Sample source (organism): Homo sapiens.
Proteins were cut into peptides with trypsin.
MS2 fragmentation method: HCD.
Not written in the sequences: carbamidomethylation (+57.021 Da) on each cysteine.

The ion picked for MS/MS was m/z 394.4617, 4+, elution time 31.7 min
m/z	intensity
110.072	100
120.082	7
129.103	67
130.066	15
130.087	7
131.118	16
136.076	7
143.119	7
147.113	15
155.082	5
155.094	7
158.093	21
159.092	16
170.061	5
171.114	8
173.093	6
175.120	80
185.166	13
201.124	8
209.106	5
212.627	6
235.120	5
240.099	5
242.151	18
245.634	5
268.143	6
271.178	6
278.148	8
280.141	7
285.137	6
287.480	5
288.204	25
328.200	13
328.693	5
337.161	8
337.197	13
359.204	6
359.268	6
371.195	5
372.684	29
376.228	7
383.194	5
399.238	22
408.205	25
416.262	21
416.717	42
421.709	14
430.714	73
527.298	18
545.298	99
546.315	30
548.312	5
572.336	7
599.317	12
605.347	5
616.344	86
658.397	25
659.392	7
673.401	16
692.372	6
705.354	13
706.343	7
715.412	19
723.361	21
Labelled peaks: y1+ (175.12) | y2+ (288.20) | y3+ (416.26) | y4+ (545.30) | y5+ (658.40) | y1-NH3+ (158.09) | y2-NH3+ (271.18) | y3-NH3+ (399.24) | y4-H2O+ (527.30) | b4-H2O+ (383.19) | a2+ (173.09) | int. LEQ (371.20) | Imm-W (159.09)
Peptide: Q(deam)ATVKWAMLEQIR (moderate) / QATVKWAMLEQIR isolated at M+1 (very weak)
The extra dalton could be deamidation or an isotope peak.
From protein: Dual E2 ubiquitin-conjugating enzyme/E3 ubiquitin-protein ligase BIRC6 (BIRC6, Q9NR09)
Location: 4733-4745
Protein's organism: Homo sapiens